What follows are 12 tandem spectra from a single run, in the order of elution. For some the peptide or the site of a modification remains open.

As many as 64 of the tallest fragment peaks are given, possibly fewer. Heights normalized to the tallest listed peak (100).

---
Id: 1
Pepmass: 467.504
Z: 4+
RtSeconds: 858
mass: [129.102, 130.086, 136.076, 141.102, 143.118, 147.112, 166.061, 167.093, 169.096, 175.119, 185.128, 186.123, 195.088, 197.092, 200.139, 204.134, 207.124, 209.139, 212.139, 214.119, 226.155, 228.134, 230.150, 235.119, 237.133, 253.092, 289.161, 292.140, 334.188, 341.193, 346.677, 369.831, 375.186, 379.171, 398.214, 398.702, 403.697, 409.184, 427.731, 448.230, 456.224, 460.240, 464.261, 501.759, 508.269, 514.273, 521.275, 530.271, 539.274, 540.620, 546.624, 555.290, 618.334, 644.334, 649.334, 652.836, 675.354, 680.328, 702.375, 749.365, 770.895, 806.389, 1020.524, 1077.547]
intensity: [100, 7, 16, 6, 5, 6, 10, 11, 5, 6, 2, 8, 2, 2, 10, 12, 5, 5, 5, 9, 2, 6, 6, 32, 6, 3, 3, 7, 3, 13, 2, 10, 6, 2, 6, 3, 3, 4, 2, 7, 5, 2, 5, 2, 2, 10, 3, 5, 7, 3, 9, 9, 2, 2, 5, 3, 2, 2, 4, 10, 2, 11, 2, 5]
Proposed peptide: TKPHVNIGTIGH(cam)VDHGK (prob. 75%)
Fragment matches: 147.112 [y(1)] | 204.134 [y(2)] | 341.193 [y(3)] | 456.224 [y(4)] | 555.290 [y(5)] | 749.365 [y(6)] | 375.186 [y(6)++] | 806.389 [y(7)] | 403.697 [y(7)++] | 460.240 [y(8)++] | 1020.524 [y(9)] | 1077.547 [y(10)] | 539.274 [y(10)++] | 652.836 [y(12)++] | 702.375 [y(13)++] | 770.895 [y(14)++] | 514.273 [y(14)+++] | 546.624 [y(15)+++] | 230.150 [b(2)] | 464.261 [b(4)] | 129.102 [y(1)-H2O] | 130.086 [y(1)-NH3] | 186.123 [y(2)-H2O] | 501.759 [y(9)-H2O++] | 530.271 [y(10)-H2O++] | 644.334 [y(12)-NH3++] | 212.139 [b(2)-H2O] | 334.188 [internal PHV] | 409.184 [internal H(cam)VD] | 448.230 [internal PHVN] | 618.334 [internal PHVNIG]

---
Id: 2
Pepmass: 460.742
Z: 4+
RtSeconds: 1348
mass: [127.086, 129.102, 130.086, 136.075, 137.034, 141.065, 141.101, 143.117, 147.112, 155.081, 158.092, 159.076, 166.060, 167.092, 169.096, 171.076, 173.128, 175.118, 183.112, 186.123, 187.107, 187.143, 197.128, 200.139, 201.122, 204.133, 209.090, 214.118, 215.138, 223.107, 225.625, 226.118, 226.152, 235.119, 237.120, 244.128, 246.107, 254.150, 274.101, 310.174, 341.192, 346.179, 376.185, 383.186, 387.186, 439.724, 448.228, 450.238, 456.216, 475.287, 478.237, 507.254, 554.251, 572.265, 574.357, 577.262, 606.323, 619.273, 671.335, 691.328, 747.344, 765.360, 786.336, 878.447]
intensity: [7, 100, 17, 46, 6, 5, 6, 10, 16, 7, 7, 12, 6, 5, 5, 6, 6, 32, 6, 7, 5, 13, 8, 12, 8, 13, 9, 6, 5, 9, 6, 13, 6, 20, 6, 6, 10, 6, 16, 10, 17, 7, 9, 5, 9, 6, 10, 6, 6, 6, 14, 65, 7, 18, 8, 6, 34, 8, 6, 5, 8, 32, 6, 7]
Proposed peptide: DKPHVNIGTIGH(ox)VDHGK (prob. 70%)
Fragment matches: 147.112 [y(1)] | 204.133 [y(2)] | 341.192 [y(3)] | 456.216 [y(4)] | 765.360 [y(7)] | 383.186 [y(7)++] | 878.447 [y(8)] | 439.724 [y(8)++] | 244.128 [b(2)] | 478.237 [b(4)] | 346.179 [b(6)++] | 129.102 [y(1)-H2O] | 130.086 [y(1)-NH3] | 186.123 [y(2)-H2O] | 187.107 [y(2)-NH3] | 747.344 [y(7)-H2O] | 226.118 [b(2)-H2O] | 448.228 [internal PHVN]

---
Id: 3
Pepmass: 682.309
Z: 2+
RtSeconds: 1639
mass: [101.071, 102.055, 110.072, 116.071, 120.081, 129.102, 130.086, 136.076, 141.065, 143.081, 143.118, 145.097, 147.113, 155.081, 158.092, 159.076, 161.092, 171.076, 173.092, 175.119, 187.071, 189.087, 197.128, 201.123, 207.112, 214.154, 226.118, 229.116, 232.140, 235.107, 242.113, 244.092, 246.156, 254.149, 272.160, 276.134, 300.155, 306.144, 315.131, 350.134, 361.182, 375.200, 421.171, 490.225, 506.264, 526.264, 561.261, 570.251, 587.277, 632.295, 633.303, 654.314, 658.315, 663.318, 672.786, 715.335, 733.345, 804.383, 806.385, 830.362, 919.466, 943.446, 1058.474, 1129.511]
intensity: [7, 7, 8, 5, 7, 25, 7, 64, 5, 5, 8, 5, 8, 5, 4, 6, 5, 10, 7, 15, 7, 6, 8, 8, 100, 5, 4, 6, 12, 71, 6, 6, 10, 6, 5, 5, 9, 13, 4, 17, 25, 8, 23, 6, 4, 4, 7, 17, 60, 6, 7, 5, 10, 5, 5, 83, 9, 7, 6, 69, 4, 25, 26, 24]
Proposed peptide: AYADIDGAPEE(cam)R (prob. 70%)
Fragment matches: 175.119 [y(1)] | 361.182 [y(2)] | 490.225 [y(3)] | 587.277 [y(4)] | 658.315 [y(5)] | 715.335 [y(6)] | 830.362 [y(7)] | 943.446 [y(8)] | 1058.474 [y(9)] | 1129.511 [y(10)] | 235.107 [b(2)] | 306.144 [b(3)] | 421.171 [b(4)] | 158.092 [y(1)-NH3] | 570.251 [y(4)-NH3] | 207.112 [a(2)] | 159.076 [internal AD-CO] | 187.071 [internal AD] | 201.123 [internal DI-CO] | 226.118 [internal GAP] | 229.116 [internal DI] | 244.092 [internal DGA] | 300.155 [internal ADI] | 350.134 [internal YAD] | 102.055 [imm E] | 136.076 [imm Y]

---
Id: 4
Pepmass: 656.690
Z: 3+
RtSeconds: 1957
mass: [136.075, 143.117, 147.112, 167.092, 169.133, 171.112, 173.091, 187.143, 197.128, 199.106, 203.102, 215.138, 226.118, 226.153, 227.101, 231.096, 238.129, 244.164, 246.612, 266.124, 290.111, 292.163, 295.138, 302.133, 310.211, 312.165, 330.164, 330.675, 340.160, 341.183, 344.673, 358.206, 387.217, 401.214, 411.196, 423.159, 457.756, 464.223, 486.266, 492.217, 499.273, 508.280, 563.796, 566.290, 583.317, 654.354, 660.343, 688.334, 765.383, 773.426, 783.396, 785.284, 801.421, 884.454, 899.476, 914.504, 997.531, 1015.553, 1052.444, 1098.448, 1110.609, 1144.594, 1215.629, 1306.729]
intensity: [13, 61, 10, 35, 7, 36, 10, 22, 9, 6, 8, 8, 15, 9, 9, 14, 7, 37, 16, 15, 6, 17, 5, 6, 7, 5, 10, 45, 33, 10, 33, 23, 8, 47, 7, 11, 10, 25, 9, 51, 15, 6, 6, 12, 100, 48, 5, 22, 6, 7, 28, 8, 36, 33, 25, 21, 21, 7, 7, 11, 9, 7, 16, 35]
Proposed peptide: VAPEAH(cam)PVLLTEAPQNPK (prob. 35%); else VAPE(cam)AHPVLLTEAPQNPK (prob. 15%)
The doubt is over which residue is modified.
Fragment matches (top candidate): 147.112 [y(1)] | 244.164 [y(2)] | 358.206 [y(3)] | 486.266 [y(4)] | 583.317 [y(5)] | 292.163 [y(5)++] | 654.354 [y(6)] | 783.396 [y(7)] | 997.531 [y(9)] | 1110.609 [y(10)] | 1306.729 [y(12)] | 899.476 [y(16)++] | 171.112 [b(2)] | 226.153 [y(2)-H2O] | 341.183 [y(3)-NH3] | 566.290 [y(5)-NH3] | 765.383 [y(7)-H2O] | 143.117 [a(2)] | 169.133 [internal PV-CO] | 187.143 [internal LT-CO] | 197.128 [internal PV] | 199.106 [internal PE-CO] | 203.102 [internal TE-CO] | 215.138 [internal LT] | 226.118 [internal PQ] | 227.101 [internal PE] | 231.096 [internal TE] | 238.129 [internal AH(cam)-CO] | 266.124 [internal AH(cam)] | 302.133 [internal TEA] | 310.211 [internal PVL] | 340.160 [internal PQN] | 411.196 [internal APQN] | 492.217 [internal PEAH(cam)] | 688.334 [internal PEAH(cam)PV]

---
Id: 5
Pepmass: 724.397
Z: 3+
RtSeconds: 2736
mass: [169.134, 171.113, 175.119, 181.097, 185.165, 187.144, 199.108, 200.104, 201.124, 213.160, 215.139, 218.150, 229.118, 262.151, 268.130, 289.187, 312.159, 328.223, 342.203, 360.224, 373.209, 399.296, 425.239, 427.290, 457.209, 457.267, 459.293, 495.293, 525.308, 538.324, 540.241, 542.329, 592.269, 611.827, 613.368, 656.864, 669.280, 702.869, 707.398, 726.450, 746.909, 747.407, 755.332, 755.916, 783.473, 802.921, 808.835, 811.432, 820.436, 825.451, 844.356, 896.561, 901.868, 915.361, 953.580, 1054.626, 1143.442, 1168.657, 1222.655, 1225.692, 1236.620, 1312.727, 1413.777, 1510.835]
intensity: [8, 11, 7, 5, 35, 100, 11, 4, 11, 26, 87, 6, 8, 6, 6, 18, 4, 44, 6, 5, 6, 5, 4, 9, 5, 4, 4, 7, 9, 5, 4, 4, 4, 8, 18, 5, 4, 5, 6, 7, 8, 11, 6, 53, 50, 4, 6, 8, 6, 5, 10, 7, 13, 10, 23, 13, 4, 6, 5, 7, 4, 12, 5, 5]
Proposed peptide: not identified

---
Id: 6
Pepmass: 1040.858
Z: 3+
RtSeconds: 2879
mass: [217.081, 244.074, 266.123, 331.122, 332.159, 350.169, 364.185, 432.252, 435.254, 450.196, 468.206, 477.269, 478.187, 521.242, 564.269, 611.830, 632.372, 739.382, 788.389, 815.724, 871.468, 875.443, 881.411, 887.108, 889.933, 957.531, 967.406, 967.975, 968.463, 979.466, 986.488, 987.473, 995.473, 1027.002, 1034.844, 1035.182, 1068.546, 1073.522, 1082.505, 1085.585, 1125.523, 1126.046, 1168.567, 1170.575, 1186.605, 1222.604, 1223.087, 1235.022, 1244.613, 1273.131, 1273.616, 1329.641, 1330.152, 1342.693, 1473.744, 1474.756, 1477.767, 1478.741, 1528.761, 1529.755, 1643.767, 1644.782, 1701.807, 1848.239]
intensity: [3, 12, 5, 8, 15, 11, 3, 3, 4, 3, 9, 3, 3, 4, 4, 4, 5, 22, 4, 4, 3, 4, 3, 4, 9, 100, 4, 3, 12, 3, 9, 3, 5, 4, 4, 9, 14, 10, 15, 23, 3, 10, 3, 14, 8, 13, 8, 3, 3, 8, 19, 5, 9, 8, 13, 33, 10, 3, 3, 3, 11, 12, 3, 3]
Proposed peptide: VSYILTH(cam)DSIGVGEDGPTHQPVETVSGLR (prob. 65%); else VSYILTHD(cam)SIGVGEDGPTHQPVETVSGLR (prob. 5%)
The doubt is over which residue is modified.
Fragment matches (top candidate): 432.252 [y(4)] | 632.372 [y(6)] | 957.531 [y(9)] | 1085.585 [y(10)] | 611.830 [y(11)++] | 1477.767 [y(14)] | 739.382 [y(14)++] | 889.933 [y(17)++] | 967.975 [y(19)++] | 1222.604 [y(23)++] | 1273.131 [y(24)++] | 1329.641 [y(25)++] | 350.169 [b(3)] | 871.468 [b(7)] | 986.488 [b(8)] | 1073.522 [b(9)] | 1186.605 [b(10)] | 1342.693 [b(12)] | 1528.761 [b(14)] | 1643.767 [b(15)] | 1082.505 [b(20)++] | 1473.744 [b(28)++] | 1068.546 [y(10)-NH3] | 788.389 [y(15)-NH3++] | 881.411 [y(17)-NH3++] | 332.159 [b(3)-H2O] | 968.463 [b(8)-H2O] | 1034.844 [precursor-H2O+++] | 1035.182 [precursor-NH3+++] | 266.123 [internal HQ] | 364.185 [internal SYI] | 477.269 [internal SYIL] | 1330.152 [y(25)++ isotope] | 1529.755 [b(14) isotope] | 1644.782 [b(15) isotope]

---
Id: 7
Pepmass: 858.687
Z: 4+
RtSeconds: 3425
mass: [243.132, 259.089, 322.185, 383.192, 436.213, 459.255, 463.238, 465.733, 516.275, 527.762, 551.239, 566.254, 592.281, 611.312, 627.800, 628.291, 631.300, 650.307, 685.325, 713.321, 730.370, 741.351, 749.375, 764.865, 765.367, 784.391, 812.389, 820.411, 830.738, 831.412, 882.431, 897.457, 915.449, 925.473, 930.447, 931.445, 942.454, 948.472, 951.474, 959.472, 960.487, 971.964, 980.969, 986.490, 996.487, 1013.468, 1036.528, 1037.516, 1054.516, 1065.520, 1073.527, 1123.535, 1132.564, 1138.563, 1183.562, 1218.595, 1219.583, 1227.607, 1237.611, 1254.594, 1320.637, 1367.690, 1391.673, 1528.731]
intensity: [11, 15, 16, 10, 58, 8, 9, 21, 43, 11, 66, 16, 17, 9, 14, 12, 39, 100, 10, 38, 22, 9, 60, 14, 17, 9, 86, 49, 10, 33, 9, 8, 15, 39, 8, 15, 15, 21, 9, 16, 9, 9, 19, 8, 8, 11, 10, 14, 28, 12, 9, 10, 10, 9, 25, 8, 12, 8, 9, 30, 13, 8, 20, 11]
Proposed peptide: VINDEFGLKEGLM(ox)TTVHAVTATQQTVDGPSQK at M+1 (prob. 85%)
Mods: oxidation on M13; Backbone bonds with an ion: 8 of 31; Residues whose order the peaks leave open: V1-I2, N3-A18, V19-Q23, P29-K32
Fragment matches: 459.255 [y(4)] | 516.275 [y(5)] | 631.300 [y(6)] | 730.370 [y(7)] | 831.412 [y(8)] | 959.472 [y(9)] | 1073.527 [y(30)+++] | 986.490 [b(18)++] | 942.454 [y(9)-NH3] | 925.473 [y(18)-H2O++] | 1227.607 [b(23)-H2O++]

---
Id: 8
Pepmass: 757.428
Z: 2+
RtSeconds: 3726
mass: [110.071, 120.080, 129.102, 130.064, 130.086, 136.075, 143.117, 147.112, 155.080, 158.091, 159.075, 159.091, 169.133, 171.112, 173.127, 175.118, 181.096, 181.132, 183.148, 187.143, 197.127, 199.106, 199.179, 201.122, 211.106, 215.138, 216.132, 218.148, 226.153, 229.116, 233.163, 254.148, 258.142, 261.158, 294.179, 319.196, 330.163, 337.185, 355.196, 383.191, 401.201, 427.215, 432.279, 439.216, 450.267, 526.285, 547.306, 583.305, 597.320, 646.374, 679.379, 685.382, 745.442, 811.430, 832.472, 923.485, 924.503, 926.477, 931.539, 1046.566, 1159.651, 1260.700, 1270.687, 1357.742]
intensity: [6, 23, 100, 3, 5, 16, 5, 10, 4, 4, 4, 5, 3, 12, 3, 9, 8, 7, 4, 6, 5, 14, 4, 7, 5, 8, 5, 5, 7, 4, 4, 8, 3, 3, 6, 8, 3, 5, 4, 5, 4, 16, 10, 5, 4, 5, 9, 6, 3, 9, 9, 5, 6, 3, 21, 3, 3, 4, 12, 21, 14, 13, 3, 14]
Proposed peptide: (cam)-VPTIDVSVVDLTAK (prob. 85%)
Mods: carbamidomethylation on the N-terminus; Backbone bonds with an ion: 13 of 13; Residues whose order the peaks leave open: none
Fragment matches: 147.112 [y(1)] | 218.148 [y(2)] | 319.196 [y(3)] | 432.279 [y(4)] | 547.306 [y(5)] | 646.374 [y(6)] | 745.442 [y(7)] | 832.472 [y(8)] | 931.539 [y(9)] | 1046.566 [y(10)] | 1159.651 [y(11)] | 1260.700 [y(12)] | 1357.742 [y(13)] | 679.379 [y(13)++] | 254.148 [b(2)] | 355.196 [b(3)] | 583.305 [b(5)] | 130.086 [y(1)-NH3] | 201.122 [y(2)-NH3] | 337.185 [b(3)-H2O] | 450.267 [b(4)-H2O] | 129.102 [a(1)] | 226.153 [a(2)] | 171.112 [internal PT-CO] | 181.096 [internal PT-H2O] | 187.143 [internal TI-CO] | 197.127 [internal TI-H2O] | 199.106 [internal PT] | 215.138 [internal TI] | 229.116 [internal ID] | 330.163 [internal TID] | 401.201 [internal DVSV] | 427.215 [internal PTID] | 526.285 [internal PTIDV]

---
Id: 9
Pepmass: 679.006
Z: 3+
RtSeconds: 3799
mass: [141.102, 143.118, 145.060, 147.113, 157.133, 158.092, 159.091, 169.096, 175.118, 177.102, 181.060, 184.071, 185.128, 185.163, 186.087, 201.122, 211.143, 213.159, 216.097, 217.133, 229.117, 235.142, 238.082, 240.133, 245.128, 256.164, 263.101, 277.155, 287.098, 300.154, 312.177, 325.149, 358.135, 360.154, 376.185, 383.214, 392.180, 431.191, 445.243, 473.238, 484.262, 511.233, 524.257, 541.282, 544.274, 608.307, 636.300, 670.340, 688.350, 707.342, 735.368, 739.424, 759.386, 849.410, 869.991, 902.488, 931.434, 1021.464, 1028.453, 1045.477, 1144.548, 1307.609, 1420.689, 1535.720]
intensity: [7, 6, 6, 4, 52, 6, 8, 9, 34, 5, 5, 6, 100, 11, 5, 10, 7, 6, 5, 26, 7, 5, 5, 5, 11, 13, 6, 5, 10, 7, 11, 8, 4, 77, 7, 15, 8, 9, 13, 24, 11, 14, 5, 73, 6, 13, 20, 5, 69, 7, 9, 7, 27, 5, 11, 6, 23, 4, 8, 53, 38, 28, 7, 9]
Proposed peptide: LAAPFDLYVND(cam)AFGTAHR (prob. 90%)
Mods: carbamidomethylation on D11; Backbone bonds with an ion: 15 of 17; Residues whose order the peaks leave open: L1-A2, P4-F5
Fragment matches: 175.118 [y(1)] | 312.177 [y(2)] | 383.214 [y(3)] | 484.262 [y(4)] | 541.282 [y(5)] | 688.350 [y(6)] | 759.386 [y(7)] | 931.434 [y(8)] | 1045.477 [y(9)] | 1144.548 [y(10)] | 1307.609 [y(11)] | 1420.689 [y(12)] | 1535.720 [y(13)] | 185.128 [b(2)] | 256.164 [b(3)] | 158.092 [y(1)-NH3] | 524.257 [y(5)-NH3] | 670.340 [y(6)-H2O] | 1028.453 [y(9)-NH3] | 157.133 [a(2)] | 141.102 [internal AP-CO] | 169.096 [internal AP] | 201.122 [internal DL-CO] | 217.133 [internal PF-CO] | 229.117 [internal DL] | 240.133 [internal AAP] | 245.128 [internal PF] | 263.101 [internal FD] | 277.155 [internal LY] | 287.098 [internal ND(cam)] | 358.135 [internal ND(cam)A] | 360.154 [internal PFD] | 376.185 [internal FDL] | 392.180 [internal DLY] | 431.191 [internal APFD] | 473.238 [internal PFDL] | 636.300 [internal PFDLY] | 735.368 [internal PFDLYV]

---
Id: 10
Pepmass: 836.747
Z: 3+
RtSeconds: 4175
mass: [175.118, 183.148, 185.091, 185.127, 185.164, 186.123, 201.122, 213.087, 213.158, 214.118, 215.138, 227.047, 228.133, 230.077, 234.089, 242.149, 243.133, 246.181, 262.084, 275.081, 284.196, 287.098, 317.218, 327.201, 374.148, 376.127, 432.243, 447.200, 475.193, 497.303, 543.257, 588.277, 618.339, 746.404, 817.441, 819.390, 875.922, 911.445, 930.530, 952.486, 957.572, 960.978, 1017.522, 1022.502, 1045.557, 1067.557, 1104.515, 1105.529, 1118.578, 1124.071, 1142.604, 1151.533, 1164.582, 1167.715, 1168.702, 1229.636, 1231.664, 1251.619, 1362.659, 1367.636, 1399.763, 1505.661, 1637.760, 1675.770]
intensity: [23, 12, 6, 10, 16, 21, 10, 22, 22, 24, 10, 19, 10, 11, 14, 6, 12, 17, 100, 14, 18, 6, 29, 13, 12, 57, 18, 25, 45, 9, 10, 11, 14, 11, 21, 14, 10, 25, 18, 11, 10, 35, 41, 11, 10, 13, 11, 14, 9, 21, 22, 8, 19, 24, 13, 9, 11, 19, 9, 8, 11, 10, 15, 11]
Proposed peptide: TC(cam)NVIVAIEEQSPDIAQSVDAVK with a sodium ion in place of a proton (+21.982 Da); the site is not settled (prob. 90%)
Fragment matches: 246.181 [y(2)] | 317.218 [y(3)] | 432.243 [y(4)] | 618.339 [y(6)] | 746.404 [y(7)] | 817.441 [y(8)] | 930.530 [y(9)] | 1045.557 [y(10)] | 1142.604 [y(11)] | 1229.636 [y(12)] | 1637.760 [y(15)] | 819.390 [y(15)++] | 875.922 [y(16)++] | 911.445 [y(17)++] | 960.978 [y(18)++] | 1017.522 [y(19)++] | 1124.071 [y(21)++] | 262.084 [b(2)] | 376.127 [b(3)] | 475.193 [b(4)] | 588.277 [b(5)] | 1151.533 [b(10)] | 234.089 [a(2)] | 447.200 [a(4)] | 185.091 [internal SP] | 185.127 [internal AI] | 185.164 [internal VI-CO] | 186.123 [internal NV-CO] | 213.087 [internal PD] | 213.158 [internal VI] | 214.118 [internal NV] | 215.138 [internal IE-CO] | 243.133 [internal IE] | 275.081 [internal C(cam)N] | 284.196 [internal IVA] | 327.201 [internal NVI] | 374.148 [internal C(cam)NV]

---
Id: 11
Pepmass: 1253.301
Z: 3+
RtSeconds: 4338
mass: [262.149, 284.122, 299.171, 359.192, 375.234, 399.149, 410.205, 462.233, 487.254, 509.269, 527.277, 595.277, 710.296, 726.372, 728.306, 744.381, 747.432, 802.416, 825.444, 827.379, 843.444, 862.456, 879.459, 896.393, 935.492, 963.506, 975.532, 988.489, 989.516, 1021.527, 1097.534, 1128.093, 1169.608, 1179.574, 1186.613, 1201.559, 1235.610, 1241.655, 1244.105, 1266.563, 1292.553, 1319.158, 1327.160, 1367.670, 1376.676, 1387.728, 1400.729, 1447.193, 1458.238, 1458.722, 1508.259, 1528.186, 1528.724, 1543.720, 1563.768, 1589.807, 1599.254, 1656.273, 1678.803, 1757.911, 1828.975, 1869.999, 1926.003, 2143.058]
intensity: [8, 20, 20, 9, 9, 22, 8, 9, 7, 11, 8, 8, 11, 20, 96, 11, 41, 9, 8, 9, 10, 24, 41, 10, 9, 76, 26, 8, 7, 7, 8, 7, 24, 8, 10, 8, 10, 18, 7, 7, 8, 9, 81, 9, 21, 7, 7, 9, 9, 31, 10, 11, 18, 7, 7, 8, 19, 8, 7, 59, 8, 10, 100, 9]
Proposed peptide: GSITSVQAVYVPADDLTDPAPATTFAH(cam)LDATTVLSR (prob. 40%)
Fragment matches: 262.149 [y(2)] | 375.234 [y(3)] | 747.432 [y(7)] | 862.456 [y(8)] | 975.532 [y(9)] | 1169.608 [y(10)] | 1387.728 [y(12)] | 1589.807 [y(14)] | 1757.911 [y(16)] | 879.459 [y(16)++] | 1828.975 [y(17)] | 1926.003 [y(18)] | 963.506 [y(18)++] | 1128.093 [y(21)++] | 1327.160 [y(25)++] | 1376.676 [y(26)++] | 1458.238 [y(27)++] | 359.192 [b(4)] | 744.381 [b(8)] | 843.444 [b(9)] | 1367.670 [y(26)-H2O++] | 527.277 [b(6)-H2O] | 726.372 [b(8)-H2O] | 825.444 [b(9)-H2O] | 284.122 [internal PAD] | 299.171 [internal VQA] | 399.149 [internal PADD] | 462.233 [internal QAVY]

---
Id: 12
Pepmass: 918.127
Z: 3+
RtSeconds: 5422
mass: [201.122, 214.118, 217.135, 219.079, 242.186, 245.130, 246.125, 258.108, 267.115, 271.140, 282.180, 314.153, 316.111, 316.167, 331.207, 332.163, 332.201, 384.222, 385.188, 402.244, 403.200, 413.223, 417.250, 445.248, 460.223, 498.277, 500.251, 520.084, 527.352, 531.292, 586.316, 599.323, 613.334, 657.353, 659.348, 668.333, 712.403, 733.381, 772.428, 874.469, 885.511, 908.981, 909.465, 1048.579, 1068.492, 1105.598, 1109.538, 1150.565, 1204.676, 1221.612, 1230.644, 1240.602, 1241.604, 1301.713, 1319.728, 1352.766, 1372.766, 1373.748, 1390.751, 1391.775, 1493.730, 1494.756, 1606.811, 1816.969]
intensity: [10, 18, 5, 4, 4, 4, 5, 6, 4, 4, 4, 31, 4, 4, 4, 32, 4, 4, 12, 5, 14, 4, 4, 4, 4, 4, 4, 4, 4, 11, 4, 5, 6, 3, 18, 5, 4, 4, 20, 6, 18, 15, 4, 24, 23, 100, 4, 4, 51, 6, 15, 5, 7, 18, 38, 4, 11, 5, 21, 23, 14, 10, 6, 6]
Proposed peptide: (cam)-GVADEIM(ox)FPILGLDVWEHAYYLK (prob. 35%)
Fragment matches: 586.316 [y(4)] | 657.353 [y(5)] | 1109.538 [y(8)] | 1493.730 [y(12)] | 1606.811 [y(13)] | 1816.969 [y(15)] | 908.981 [y(15)++] | 214.118 [b(2)] | 242.186 [y(2)-H2O] | 1241.604 [b(11)-H2O]

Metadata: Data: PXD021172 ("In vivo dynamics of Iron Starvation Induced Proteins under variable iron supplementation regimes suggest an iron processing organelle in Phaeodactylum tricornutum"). The sample under study is from Phaeodactylum tricornutum. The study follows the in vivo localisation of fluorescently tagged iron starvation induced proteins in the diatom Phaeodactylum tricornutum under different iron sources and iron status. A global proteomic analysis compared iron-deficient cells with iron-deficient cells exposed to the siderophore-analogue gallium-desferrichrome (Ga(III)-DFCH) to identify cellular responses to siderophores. Recorded for this sample: material: cells. Protein digestion was performed with trypsin. Measured on Q Exactive Plus.